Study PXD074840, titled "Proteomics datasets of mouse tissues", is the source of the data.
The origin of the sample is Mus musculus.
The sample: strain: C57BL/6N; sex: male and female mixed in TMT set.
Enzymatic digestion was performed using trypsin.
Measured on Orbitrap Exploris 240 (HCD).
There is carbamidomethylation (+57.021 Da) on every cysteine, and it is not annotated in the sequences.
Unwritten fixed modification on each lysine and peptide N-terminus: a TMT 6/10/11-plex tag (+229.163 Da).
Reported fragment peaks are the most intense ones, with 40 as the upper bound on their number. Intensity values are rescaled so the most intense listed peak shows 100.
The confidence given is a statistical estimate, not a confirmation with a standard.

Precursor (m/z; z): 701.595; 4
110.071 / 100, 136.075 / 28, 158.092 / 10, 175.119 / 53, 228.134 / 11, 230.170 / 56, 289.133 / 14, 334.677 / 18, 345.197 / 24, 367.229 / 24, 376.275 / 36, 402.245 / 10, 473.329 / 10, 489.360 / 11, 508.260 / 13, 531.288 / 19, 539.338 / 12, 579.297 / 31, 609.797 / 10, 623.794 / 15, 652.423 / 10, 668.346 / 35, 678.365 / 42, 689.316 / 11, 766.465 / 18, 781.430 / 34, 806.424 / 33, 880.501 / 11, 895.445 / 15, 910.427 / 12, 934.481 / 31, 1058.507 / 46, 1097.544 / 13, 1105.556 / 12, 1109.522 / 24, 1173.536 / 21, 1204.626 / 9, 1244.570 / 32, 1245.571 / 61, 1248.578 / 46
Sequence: HPEMADQAHMPYTNAVIHEVQR, 0.99
Molecular formula: C118[13C]4H188N35[15N]O36S2
Explained intensity: 45%
Neutral mass: 2802.351 Da
Order not shown by the fragments: P2-D6, Q7-A8, P11-A15, V20-Q21
Annotated peaks:
m/z 110.07: imm. H
m/z 136.08: imm. Y
m/z 158.09: y1-NH3
m/z 175.12: y1
m/z 230.17: intact tag
m/z 334.68: y5 2+
m/z 367.23: b1
m/z 402.25: y3
m/z 531.29: y4
m/z 623.79: b9 2+
m/z 668.35: y5
m/z 689.32: b10 2+
m/z 781.43: y6
m/z 880.50: y7
m/z 910.43: b6
m/z 1109.52: b8